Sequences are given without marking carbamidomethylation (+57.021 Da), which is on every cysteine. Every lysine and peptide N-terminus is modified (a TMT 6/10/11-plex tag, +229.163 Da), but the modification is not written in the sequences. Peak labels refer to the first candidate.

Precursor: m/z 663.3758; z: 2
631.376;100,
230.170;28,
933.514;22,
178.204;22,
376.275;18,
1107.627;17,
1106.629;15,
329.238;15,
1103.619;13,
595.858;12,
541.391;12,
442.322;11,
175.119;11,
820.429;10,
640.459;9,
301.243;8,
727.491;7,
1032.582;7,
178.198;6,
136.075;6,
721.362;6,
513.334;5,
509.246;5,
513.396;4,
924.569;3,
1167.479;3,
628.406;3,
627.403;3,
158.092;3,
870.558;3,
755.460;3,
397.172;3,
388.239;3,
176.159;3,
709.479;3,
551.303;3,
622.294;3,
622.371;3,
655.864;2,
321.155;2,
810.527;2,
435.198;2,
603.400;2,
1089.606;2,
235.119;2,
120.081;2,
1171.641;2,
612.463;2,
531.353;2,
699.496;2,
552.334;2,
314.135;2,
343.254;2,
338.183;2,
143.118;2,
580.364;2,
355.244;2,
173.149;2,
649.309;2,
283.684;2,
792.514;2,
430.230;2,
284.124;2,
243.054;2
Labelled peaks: [(175.12, "y1"), (338.18, "y2"), (329.24, "b1"), (442.32, "b2"), (541.39, "b3"), (640.46, "b4"), (727.49, "b5"), (158.09, "y1-NH3"), (321.16, "y2-NH3"), (435.20, "y3-NH3"), (622.29, "y5-CH4SO"), (721.36, "y6-CH4SO"), (820.43, "y7-CH4SO"), (933.51, "y8-CH4SO"), (709.48, "b5-H2O"), (810.53, "b6-CH4SO"), (924.57, "b7-CH4SO"), (301.24, "a1"), (513.40, "a3"), (612.46, "a4"), (699.50, "a5"), (631.38, "p-CH4SO++"), (136.08, "immonium Y"), (230.17, "cleaved tag")]
Rank 1: VIVVSM[Oxidation]NYR (99%)
Formula: C56[13C]4H101N14[15N]O16S
Monoisotopic mass: 1324.7376 Da
Matched intensity: 59%
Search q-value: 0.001
Protein's organism: Mus musculus
Neutral mass: 1324.737 Da

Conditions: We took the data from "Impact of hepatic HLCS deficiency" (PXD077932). Organism: Mus musculus. Recorded for this sample: run type: fraction series; material: liver; genotype: Hlcs floxed; time: 24 h fasted; tmt mix: eGFP-injected control and iCre-injected Hlcs liver knockout; fraction: 9. Digestion of the proteins employed trypsin. Instrument: Orbitrap Fusion Lumos, HCD.